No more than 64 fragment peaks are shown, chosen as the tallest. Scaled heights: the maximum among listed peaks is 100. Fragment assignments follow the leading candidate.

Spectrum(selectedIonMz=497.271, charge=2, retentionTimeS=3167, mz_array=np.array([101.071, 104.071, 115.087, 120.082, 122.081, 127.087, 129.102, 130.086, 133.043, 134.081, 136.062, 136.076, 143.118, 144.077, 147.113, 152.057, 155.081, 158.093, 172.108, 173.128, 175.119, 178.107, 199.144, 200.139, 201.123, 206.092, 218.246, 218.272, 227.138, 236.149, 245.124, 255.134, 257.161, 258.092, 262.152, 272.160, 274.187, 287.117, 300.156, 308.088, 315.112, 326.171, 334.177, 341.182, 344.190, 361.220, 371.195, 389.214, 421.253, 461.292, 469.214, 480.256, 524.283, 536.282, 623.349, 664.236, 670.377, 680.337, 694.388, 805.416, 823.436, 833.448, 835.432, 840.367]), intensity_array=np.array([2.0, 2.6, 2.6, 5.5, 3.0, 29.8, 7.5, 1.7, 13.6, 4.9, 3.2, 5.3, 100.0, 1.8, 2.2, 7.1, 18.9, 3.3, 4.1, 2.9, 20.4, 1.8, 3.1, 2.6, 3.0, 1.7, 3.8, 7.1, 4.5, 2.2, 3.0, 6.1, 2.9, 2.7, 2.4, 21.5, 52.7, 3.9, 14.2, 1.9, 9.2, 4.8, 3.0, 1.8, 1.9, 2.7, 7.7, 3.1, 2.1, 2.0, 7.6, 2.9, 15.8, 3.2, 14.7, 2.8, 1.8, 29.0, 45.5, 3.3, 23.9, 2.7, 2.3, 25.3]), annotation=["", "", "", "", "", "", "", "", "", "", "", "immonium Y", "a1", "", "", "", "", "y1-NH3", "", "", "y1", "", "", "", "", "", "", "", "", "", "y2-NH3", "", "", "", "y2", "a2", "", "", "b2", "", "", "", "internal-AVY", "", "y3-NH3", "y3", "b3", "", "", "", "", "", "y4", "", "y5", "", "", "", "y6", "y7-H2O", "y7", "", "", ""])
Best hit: (+57.02)-IEAVYVSR
Posterior probability: 85%
PTMs: carbamidomethylation on the N-terminus; Calculated mass: 992.5291 Da; Share of listed intensity explained: 48%; Observed mass: 992.527 Da; Residues the ladder does not order: none

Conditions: The sample was sourced from Homo sapiens. Sample details: material: CD4+ T helper cells (TH0 culture); treatment: UV crosslinking; extract: oligo-dT RNA interactome capture eluate, RNase treated. Proteins were cut into peptides with trypsin. The instrument in this experiment was Q Exactive HF; ions were fragmented by HCD.